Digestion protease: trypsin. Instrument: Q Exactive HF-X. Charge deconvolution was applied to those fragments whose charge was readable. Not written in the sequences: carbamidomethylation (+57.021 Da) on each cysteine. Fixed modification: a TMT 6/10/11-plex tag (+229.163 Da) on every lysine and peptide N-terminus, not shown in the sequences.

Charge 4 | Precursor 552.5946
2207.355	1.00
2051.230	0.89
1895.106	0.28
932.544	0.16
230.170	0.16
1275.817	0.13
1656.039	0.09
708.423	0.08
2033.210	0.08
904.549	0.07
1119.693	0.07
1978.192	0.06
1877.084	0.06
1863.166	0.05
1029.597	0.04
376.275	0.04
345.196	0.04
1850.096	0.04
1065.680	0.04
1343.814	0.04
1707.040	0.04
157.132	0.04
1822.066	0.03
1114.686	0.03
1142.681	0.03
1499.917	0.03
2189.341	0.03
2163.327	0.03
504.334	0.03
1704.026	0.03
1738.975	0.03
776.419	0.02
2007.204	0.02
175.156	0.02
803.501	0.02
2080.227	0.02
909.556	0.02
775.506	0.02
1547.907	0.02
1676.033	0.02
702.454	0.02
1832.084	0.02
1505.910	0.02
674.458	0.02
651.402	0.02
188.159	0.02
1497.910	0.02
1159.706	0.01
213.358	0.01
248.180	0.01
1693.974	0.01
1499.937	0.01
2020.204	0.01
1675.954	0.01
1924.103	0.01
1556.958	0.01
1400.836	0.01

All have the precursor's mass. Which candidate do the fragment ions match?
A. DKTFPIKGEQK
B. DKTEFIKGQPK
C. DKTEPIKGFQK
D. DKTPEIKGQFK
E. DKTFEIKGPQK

Answer: C, DKTEPIKGFQK. How many b and y ions match? 9 for A, 9 for B, 18 for C, 14 for D and 9 for E.

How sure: very high, 99%
Fragment assignments:
230.170	intact tag
345.196	b(1)
376.275	y(1)
504.334	y(2)
651.402	y(3)
674.458	a(2)
702.454	b(2)
708.423	y(4)
775.506	a(3)
803.501	b(3)
904.549	a(4)
932.544	b(4)
1029.597	b(5)
1065.680	y(5)
1114.686	a(6)
1142.681	b(6)
1275.817	y(7)
1499.937	b(7)
1505.910	y(9)
1556.958	b(8)
1676.033	a(9)
1704.026	b(9)
1832.084	b(10)
1863.166	y(10)
2207.355	parent